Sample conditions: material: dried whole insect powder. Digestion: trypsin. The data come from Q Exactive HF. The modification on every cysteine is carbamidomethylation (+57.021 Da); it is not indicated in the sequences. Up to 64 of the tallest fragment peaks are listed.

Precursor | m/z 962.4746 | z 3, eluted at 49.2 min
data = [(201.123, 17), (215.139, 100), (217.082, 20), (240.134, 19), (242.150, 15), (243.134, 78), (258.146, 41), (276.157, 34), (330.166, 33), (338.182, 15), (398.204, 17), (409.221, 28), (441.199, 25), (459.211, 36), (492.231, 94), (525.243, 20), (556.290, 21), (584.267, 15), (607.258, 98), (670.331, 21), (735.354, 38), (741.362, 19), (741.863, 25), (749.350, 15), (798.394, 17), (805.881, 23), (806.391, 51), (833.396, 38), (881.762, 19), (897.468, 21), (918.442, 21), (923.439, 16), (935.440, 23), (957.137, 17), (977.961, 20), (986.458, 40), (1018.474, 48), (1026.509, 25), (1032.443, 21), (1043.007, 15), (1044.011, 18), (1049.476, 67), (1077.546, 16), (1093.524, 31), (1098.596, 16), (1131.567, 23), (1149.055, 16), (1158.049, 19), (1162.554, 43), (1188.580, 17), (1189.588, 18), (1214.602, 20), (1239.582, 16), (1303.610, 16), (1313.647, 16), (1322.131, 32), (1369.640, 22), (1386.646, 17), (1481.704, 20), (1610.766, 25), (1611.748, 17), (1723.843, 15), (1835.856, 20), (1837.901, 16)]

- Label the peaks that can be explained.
  y2 +EK 276.157 | y4 +SE 492.231 | y5 +N[+0.9840] 607.258 | y6 +K 735.354 | y7 +A 806.391 | y8 +E 935.440 | y9 +N 1049.476 | y9^2 525.243 | y10 +L 1162.554 | y17^2 986.458 | y18^2 +L 1043.007 | y19^2 +T 1093.524 | y23^2 1322.131 | y23^3 881.762 | y24^2 +E 1386.646 | b2 +LE 243.134 | b3 +S 330.166 | b4 +E 459.211 | b13 1481.704 | b13^2 741.362 | b14 +E 1610.766 | b14^2 805.881 | b15 +L 1723.843 | y2-H2O 258.146 | y9-NH3 1032.443 | y17-NH3^2 977.961 | y20-NH3^2 1149.055 | b4-H2O 441.199 | b8-NH3 897.468 | b20-NH3^2 1131.567 | b21-H2O^2 1188.580 | a2 215.139 | internal ES 217.082 | internal LQ 242.150 | internal LHS 338.182 | b13^2 iso1 741.863

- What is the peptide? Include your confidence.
  LESELQTLHSDLDELLNEAKN[+0.9840]SEEK, probability 0.99